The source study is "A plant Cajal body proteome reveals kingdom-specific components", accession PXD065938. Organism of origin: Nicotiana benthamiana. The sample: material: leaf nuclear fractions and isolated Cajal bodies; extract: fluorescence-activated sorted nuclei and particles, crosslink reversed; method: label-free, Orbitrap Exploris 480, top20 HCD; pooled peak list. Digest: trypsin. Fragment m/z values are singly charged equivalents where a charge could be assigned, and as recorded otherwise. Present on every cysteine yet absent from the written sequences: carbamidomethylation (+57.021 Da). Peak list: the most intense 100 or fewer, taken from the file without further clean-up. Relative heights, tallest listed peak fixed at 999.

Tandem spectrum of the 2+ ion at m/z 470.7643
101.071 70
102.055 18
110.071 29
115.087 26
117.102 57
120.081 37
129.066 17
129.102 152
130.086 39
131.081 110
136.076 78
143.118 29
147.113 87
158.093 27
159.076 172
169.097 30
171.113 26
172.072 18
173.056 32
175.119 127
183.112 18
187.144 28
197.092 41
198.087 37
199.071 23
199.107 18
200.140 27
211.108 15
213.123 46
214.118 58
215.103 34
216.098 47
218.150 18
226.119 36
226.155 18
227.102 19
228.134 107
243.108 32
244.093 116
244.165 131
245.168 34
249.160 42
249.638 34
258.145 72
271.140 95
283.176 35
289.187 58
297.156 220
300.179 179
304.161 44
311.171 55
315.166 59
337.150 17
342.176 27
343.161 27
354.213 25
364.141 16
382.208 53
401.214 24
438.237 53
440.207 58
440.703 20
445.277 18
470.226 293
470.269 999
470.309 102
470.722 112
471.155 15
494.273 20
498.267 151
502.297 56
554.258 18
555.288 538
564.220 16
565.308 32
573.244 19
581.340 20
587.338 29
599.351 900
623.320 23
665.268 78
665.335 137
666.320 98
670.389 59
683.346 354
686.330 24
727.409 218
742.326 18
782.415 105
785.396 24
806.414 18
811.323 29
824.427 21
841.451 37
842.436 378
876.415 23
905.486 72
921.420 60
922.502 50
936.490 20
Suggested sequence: VNGAPGGVAAK (prob. 0.99)
Chemical formula: C40H69N13O13; Theoretical neutral mass: 939.5138 Da; Matched intensity: 28%; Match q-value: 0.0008; Neutral mass: 939.514 Da; Order taken from the database: G7-V8
Interpreted peaks:
129.102 y1-H2O
130.086 y1-NH3
147.113 y1
197.092 b2-NH3
200.140 y2-H2O
214.118 b2
218.150 y2
226.119 GAP internal
228.134 GVA internal
243.108 NGA internal
271.140 b3
289.187 y3
300.179 y7(2+)
311.171 PGGV internal
342.176 b4
382.208 PGGVA internal
445.277 y5
502.297 y6
599.351 y7
670.389 y8
727.409 y9
824.427 y10-NH3
841.451 y10